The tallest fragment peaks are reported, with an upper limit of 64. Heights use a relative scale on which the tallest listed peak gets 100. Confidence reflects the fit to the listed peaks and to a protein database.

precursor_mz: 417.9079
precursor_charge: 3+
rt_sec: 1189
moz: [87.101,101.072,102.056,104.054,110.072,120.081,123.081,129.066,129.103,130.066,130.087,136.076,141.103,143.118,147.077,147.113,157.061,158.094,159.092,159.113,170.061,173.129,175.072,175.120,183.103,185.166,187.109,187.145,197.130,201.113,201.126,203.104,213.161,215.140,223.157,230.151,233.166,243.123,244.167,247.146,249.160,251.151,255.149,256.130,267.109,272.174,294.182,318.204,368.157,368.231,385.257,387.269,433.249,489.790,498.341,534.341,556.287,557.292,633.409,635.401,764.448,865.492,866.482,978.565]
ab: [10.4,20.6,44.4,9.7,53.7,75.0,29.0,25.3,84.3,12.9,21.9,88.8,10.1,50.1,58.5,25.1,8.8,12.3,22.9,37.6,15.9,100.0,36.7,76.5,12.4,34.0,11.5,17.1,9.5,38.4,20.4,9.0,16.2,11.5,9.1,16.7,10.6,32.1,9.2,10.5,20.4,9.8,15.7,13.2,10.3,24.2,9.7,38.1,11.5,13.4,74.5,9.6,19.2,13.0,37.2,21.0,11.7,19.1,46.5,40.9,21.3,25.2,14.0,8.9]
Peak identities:
175.12: y1+ +R
385.26: y3+ +PI
498.34: y4+ +L
635.40: y5+ +H
318.20: y5++
764.45: y6+ +E
865.49: y7+ +T
433.25: y7++
489.79: y8++ +L
175.07: b2+ +SS
158.09: y1-NH3+
368.23: y3-NH3+
157.06: b2-H2O+
256.13: b3-H2O+
147.08: a2+
368.16: int. TEH
102.06: immonium E
110.07: immonium H
ID: SSVLTEHLPIR
Probability: 99%
Not ruled out: none in contention
Error: +2.9 ppm | Species: Nitrospira moscoviensis

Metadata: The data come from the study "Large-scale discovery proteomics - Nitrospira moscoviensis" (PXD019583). The origin of the sample is Nitrospira moscoviensis. The sample: strain: M-1; genome: NZ_CP011801.1; material: cells; medium: NOB mineral salts medium with nitrite; setting: membrane bioreactor, steady state; extract: membrane protein fraction (DDM solubilised). Digestion enzyme: trypsin. The spectra were recorded on Q Exactive.